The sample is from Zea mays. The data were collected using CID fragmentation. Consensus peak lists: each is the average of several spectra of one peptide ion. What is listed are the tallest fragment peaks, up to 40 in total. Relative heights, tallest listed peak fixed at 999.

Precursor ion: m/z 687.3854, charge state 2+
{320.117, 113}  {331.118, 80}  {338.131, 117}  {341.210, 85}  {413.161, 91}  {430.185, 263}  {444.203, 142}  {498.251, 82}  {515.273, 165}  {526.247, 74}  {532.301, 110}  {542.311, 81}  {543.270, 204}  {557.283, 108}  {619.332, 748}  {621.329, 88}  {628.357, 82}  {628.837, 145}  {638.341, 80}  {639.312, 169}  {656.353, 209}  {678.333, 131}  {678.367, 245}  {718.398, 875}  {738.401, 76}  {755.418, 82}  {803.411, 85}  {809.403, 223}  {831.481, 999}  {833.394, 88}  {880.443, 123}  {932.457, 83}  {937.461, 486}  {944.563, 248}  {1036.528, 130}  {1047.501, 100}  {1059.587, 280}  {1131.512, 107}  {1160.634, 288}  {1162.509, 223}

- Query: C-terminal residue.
  Lysine, K.

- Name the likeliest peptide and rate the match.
  VNTDILVSTQVGK
Chance of being right: 99%

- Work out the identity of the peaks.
  331.118 [int. NTD], 413.161 [b4-NH3], 430.185 [b4], 444.203 [int. NTDI], 515.273 [y5-NH3], 526.247 [b5-NH3], 532.301 [y5], 543.270 [b5], 619.332 [y6], 628.357 [a6], 628.837 [y12-H2O^2+], 638.341 [b6-H2O], 656.353 [b6], 678.367 [prec-H2O^2+], 718.398 [y7], 755.418 [b7], 831.481 [y8], 944.563 [y9], 1059.587 [y10], 1160.634 [y11]

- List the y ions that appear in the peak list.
  y5, y6, y7, y8, y9, y10 and y11.

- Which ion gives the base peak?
  The ion y8 gives the peak at m/z 831.481; it corresponds to the last 8 residues (LVSTQVGK), charge 1+.

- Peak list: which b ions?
  b4, b5, b6 and b7.